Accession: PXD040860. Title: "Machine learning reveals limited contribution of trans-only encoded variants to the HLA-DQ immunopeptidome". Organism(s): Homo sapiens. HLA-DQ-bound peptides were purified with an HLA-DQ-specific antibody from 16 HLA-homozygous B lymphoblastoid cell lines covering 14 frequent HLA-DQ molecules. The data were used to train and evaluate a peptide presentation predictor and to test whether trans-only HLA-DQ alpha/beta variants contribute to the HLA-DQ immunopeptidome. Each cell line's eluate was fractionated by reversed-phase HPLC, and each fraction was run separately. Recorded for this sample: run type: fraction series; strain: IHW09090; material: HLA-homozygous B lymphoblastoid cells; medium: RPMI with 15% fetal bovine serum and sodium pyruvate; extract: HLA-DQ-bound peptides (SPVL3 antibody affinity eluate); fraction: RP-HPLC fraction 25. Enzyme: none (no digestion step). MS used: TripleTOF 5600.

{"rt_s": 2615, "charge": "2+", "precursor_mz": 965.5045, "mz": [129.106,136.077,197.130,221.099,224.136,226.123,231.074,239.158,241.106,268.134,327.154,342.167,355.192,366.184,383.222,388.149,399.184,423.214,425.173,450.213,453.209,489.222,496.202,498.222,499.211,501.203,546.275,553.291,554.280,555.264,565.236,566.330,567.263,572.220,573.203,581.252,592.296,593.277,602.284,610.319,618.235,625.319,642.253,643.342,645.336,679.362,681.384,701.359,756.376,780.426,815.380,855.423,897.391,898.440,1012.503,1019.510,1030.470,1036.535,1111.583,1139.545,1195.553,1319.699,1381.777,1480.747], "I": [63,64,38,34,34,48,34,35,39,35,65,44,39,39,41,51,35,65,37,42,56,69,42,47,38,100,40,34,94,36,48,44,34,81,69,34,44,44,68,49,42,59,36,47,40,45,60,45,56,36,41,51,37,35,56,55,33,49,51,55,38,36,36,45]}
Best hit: FDPELVDPVVAAGAVVTSSG
Certainty: 90%
Modified residues: none | Theoretical neutral mass: 1928.9731 Da | Mass error: +11.0 ppm | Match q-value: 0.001 | Observed mass: 1928.994 Da | Order not fixed by the main ion series: F1-L5, D7-V9, A11-V15, V16-G20
Peak assignments: 450.213 y5; 602.284 b5; 701.359 b6; 1012.503 b9; 1111.583 b10; 1480.747 b15